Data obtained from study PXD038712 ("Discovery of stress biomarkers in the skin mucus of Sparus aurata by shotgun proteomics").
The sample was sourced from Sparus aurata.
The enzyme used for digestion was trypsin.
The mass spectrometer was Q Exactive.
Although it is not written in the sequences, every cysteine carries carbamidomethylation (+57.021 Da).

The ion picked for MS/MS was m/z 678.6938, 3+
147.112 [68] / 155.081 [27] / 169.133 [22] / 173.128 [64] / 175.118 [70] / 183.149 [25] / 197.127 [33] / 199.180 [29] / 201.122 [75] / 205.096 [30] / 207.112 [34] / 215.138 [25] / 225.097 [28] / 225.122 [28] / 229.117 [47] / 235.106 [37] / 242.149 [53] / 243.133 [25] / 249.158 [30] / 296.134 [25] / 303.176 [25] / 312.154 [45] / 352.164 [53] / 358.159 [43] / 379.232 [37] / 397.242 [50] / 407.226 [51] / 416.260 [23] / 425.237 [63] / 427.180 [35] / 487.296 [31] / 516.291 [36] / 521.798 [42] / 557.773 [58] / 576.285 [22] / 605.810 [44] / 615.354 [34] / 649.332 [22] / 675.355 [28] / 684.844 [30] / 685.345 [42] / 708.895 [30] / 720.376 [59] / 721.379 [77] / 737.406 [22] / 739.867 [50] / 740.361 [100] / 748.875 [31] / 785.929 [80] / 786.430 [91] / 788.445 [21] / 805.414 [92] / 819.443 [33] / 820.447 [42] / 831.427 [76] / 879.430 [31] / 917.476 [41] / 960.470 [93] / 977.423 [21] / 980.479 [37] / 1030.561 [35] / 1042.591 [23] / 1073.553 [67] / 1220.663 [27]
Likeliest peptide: (pyro)-QLSLLQASHLESEQALQR [99%]
Modified residues: cyclisation to pyroglutamate on the N-terminus; Molecular formula: C87H144N26O30; Explained intensity: 41%; Bond coverage: 14 of 17; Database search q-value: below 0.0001; From protein: Ribosome binding protein 1a (RRBP1, A0A671YV38); Residues: 530-547; Organism: Sparus aurata; Measured neutral mass: 2033.060 Da
Ion assignments: y13-NH3++ 740.361; y8 960.470; y14++ 805.414; y7 831.427; y1 175.118; y9 1073.553; b4 425.237; b4-H2O 407.226; a4 397.242; y13-H2O++ 739.867; b3 312.154; y10++ 605.810; y12++ isotope 685.345; b2-H2O 207.112; y5 615.354; a2 197.127; y4 487.296; y13++ 748.875; y12++ 684.844; b2 225.122; y2 303.176; int(ASH) 296.134; y3 416.260